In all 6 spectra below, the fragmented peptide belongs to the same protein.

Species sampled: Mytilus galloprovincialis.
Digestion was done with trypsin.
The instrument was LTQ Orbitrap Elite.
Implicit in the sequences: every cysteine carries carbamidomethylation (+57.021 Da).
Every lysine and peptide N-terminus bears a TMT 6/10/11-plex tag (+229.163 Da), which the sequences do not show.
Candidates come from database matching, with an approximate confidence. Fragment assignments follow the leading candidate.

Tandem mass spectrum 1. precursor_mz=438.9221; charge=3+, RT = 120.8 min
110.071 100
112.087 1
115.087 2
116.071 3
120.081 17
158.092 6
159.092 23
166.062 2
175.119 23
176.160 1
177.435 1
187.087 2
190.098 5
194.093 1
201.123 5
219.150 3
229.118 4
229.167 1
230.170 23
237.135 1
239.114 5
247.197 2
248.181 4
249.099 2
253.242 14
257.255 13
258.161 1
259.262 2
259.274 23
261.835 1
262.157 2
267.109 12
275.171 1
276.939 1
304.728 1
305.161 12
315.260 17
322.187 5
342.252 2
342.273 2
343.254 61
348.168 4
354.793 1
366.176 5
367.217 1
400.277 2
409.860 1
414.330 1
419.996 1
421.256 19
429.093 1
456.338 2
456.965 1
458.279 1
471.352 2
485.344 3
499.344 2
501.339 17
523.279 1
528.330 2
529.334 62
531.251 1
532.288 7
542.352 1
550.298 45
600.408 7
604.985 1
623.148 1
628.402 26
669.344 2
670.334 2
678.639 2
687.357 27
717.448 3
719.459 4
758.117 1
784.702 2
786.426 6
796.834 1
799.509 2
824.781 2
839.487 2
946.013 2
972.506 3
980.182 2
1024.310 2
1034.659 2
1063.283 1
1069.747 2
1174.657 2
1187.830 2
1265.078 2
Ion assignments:
* 110.07 = immonium H
* 112.09 = immonium R-NH3
* 120.08 = immonium F
* 158.09 = y1-NH3+
* 159.09 = immonium W
* 175.12 = y1+
* 201.12 = internal EV-CO
* 229.12 = internal EV
* 230.17 = whole tag
* 237.14 = internal VH
* 239.11 = internal HE-CO
* 249.10 = internal HE-H2O
* 267.11 = internal HE
* 305.16 = y2-NH3+
* 315.26 = a1+
* 322.19 = y2+
* 343.25 = b1+
* 348.17 = internal VHE-H2O
* 366.18 = internal VHE
* 421.26 = y3+
* 501.34 = a2+
* 529.33 = b2+
* 532.29 = y4-H2O+
* 550.30 = y4+
* 600.41 = a3+
* 628.40 = b3+
* 669.34 = y5-H2O+
* 670.33 = y5-NH3+
* 687.36 = y5+
* 786.43 = y6+
* 972.51 = y7+
Peptide matches:
- LWVHEVFR - high

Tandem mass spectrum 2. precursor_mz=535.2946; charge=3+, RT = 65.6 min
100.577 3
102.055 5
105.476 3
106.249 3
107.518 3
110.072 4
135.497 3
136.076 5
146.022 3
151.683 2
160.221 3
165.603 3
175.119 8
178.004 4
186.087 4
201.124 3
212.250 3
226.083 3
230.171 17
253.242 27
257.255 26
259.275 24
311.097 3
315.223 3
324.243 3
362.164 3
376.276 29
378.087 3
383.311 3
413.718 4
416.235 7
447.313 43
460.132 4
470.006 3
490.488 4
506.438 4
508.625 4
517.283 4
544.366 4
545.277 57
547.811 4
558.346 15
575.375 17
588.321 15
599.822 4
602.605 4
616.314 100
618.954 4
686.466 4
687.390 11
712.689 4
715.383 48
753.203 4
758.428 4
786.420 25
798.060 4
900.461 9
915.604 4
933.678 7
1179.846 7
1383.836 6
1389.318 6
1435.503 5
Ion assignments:
* 102.06 = immonium E
* 186.09 = internal AN
* 230.17 = whole tag
* 376.28 = y1+
* 416.24 = b2+
* 447.31 = y2+
* 517.28 = a3+
* 545.28 = b3+
* 558.35 = y3-NH3+
* 575.38 = y3+
* 588.32 = a4+
* 616.31 = b4+
* 687.39 = y4-NH3+
* 715.38 = b5+
* 758.43 = a6+
* 786.42 = b6+
* 900.46 = b7+
Peptide matches:
- ADEAVANEQAK - high

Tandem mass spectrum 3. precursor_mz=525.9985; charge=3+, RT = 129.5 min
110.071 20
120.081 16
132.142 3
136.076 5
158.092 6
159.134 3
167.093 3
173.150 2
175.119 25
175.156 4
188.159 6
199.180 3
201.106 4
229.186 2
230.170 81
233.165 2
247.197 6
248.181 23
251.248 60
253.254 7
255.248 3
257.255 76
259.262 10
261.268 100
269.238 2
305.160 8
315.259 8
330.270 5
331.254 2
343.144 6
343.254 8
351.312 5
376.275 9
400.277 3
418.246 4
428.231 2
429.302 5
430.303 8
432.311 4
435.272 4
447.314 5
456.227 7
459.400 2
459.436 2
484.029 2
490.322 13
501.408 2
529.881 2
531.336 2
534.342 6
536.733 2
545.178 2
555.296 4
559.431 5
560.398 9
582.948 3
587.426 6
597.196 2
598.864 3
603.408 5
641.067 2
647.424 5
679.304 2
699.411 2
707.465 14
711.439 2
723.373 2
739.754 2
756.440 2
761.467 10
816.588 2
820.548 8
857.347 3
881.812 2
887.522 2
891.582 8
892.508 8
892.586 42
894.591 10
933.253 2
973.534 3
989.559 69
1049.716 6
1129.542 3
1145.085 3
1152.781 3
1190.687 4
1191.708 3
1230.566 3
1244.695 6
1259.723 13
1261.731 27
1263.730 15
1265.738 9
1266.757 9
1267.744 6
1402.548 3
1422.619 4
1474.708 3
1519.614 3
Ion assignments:
* 120.08 = immonium F
* 158.09 = y1-NH3+
* 175.12 = y1+
* 230.17 = whole tag
* 305.16 = y2-NH3+
* 418.25 = y3-NH3+
* 435.27 = y3+
* 534.34 = y4+
* 559.43 = a1+
* 587.43 = b1+
* 647.42 = y5+
* 761.47 = y6+
* 892.51 = y7+
* 989.56 = y8+
Peptide matches:
- KPMNLVLFR - high

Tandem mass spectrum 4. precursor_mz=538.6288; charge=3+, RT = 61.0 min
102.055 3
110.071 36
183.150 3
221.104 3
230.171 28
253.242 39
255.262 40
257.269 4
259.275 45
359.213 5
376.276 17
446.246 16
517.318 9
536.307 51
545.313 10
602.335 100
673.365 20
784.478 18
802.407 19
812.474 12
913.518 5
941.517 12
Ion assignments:
* 102.06 = immonium E
* 110.07 = immonium H
* 230.17 = whole tag
* 359.21 = b1+
* 376.28 = y1+
* 446.25 = b2+
* 517.32 = a3+
* 536.31 = y2+
* 545.31 = b3+
* 602.34 = b4+
* 673.37 = y3+
* 784.48 = a6+
* 802.41 = y4+
* 812.47 = b6+
* 913.52 = a7+
* 941.52 = b7+
Peptide matches:
- ESVGPIEHCK - high

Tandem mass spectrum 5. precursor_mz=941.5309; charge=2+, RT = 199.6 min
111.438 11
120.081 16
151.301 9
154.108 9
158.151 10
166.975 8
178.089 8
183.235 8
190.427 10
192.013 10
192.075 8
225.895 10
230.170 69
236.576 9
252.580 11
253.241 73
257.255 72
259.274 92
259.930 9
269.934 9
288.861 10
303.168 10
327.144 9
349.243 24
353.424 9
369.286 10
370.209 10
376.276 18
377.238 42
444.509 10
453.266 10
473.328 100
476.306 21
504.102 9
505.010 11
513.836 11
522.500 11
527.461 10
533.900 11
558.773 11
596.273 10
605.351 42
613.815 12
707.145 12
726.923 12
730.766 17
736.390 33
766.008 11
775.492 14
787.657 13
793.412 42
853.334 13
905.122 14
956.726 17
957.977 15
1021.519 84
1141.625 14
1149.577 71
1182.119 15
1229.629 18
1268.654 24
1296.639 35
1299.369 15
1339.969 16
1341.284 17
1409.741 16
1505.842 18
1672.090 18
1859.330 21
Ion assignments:
* 120.08 = immonium F
* 230.17 = whole tag
* 349.24 = a1+
* 376.28 = y1+
* 377.24 = b1+
* 473.33 = y2+
* 476.31 = b2+
* 605.35 = b3+
* 736.39 = b4+
* 793.41 = b5+
* 1021.52 = b7+
* 1149.58 = b8+
* 1268.65 = a9+
* 1296.64 = b9+
* 1409.74 = b10+
* 1505.84 = y11+
Peptide matches:
- FVEMGLDQFIPK - high

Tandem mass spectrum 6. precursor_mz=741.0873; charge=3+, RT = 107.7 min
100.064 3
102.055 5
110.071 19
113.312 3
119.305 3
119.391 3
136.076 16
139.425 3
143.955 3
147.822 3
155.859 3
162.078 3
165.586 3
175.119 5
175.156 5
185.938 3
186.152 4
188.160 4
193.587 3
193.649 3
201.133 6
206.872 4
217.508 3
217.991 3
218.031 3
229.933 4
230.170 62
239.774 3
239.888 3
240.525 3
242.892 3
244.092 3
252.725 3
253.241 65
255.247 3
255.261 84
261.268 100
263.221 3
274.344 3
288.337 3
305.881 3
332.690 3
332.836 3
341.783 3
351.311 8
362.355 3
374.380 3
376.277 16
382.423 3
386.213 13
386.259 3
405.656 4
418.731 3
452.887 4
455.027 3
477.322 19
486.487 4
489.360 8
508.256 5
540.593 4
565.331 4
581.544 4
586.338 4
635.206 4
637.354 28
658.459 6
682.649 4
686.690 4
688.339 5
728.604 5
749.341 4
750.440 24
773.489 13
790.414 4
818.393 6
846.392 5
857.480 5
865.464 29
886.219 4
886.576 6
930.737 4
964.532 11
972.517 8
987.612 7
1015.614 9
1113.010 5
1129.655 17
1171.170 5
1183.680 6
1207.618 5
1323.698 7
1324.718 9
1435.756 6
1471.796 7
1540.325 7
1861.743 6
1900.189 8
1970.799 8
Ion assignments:
* 102.06 = immonium E
* 230.17 = whole tag
* 376.28 = y1+
* 477.32 = y2+
* 565.33 = b6++
* 637.35 = y3+
* 658.46 = b2+
* 750.44 = y4+
* 773.49 = b3+
* 865.46 = y5+
* 886.58 = b4+
* 964.53 = y6+
* 1015.61 = b5+
* 1129.66 = b6+
* 1471.80 = b9+
Peptide matches:
- KADLENQVDLCTK - high

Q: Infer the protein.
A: Dynein heavy chain, axonemal (MGAL_10B002920, A0A8B6BVQ6).